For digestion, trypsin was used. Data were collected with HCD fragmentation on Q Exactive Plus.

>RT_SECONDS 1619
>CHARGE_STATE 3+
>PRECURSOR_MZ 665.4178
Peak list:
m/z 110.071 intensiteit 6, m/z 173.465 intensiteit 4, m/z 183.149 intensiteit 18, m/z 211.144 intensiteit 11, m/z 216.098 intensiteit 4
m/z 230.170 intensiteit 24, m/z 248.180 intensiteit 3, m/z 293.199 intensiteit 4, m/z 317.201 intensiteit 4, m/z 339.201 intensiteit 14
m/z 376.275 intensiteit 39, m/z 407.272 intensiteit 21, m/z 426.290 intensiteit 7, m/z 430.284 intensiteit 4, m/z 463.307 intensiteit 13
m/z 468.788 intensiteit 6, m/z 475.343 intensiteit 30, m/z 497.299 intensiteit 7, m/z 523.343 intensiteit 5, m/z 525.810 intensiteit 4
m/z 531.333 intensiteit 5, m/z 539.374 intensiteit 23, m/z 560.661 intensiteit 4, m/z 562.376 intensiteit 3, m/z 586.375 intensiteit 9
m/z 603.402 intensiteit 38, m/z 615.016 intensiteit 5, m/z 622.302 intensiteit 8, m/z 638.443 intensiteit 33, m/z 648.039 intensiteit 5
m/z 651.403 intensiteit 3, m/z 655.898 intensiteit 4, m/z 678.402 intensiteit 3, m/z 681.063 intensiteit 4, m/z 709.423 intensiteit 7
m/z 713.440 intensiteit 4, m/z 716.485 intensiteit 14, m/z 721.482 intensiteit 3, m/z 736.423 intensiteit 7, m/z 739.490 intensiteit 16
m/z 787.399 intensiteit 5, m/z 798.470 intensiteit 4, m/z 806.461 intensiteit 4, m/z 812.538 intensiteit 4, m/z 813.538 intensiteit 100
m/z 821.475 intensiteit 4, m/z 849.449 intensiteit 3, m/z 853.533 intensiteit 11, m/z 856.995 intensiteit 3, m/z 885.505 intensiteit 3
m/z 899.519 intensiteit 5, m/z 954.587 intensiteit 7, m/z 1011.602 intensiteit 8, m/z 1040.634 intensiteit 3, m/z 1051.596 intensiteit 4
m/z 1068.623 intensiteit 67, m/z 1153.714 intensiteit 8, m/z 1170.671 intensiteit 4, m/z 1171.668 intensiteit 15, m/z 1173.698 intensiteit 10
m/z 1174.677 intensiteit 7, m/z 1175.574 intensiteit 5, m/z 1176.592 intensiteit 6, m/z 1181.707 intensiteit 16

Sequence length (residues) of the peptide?
Residue count: 15.

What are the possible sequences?
(tmt)-PVIVTNTGGIPLQVK(tmt)
Match probability: 99%
Alternatives: n/a

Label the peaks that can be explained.
183.149 -> int IP-CO, 211.144 -> int IP, 216.098 -> int TN, 230.170 -> tag ion, 339.201 -> int PLQ, 376.275 -> y1, 407.272 -> y5²⁺, 426.290 -> b2, 475.343 -> y2, 539.374 -> b3, 586.375 -> y3-NH3, 603.402 -> y3, 638.443 -> b4, 716.485 -> y4, 721.482 -> b5-H2O, 739.490 -> b5, 813.538 -> y5, 853.533 -> b6, 954.587 -> b7, 1011.602 -> b8, 1040.634 -> a9, 1051.596 -> b9-NH3, 1068.623 -> b9, 1153.714 -> a10, 1181.707 -> b10

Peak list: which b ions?
b2, b3, b4, b5, b6, b7, b8, b9 and b10.

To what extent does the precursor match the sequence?
Using the theoretical m/z of 665.4187, one obtains an error of -1.3 ppm.

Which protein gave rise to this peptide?
Trehalose synthase-like protein (CTHT_0019540, G0S338, Chaetomium thermophilum), residues 886 to 900.